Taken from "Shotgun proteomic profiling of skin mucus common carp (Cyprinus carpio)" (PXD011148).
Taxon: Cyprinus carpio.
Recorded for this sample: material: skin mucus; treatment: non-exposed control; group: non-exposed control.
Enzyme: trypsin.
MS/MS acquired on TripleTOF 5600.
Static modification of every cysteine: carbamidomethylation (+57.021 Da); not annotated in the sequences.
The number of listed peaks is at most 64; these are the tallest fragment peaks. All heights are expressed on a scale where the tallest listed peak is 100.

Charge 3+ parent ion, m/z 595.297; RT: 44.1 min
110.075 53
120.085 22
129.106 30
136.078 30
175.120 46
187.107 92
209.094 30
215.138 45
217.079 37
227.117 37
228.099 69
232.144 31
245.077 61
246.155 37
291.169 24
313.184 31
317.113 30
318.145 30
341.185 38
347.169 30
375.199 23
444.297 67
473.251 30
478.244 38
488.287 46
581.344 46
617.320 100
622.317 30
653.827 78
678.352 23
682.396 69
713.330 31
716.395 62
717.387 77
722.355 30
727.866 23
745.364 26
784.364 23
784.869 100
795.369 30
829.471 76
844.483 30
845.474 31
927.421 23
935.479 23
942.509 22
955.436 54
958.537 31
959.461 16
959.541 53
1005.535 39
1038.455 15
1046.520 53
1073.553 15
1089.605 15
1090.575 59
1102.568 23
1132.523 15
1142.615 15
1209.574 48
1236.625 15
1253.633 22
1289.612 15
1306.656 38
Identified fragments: {"y1": 175.120, "y4": 444.297, "y5": 581.344, "y6": 682.396, "y7": 829.471, "y9": 1046.520, "y10": 1209.574, "y11": 1306.656, "y11++": 653.827, "y12++": 722.355, "b2": 228.099, "b3": 341.185, "b4": 478.244, "b7": 795.369, "y11-NH3": 1289.612, "a3": 313.184, "internal PYG": 318.145, "immonium Y": 136.078}
Candidate peptides:
#1 [Acetyl]-ANIHPYGCFTHAVVR, probability 99%
Cleavages seen: 11 of 14
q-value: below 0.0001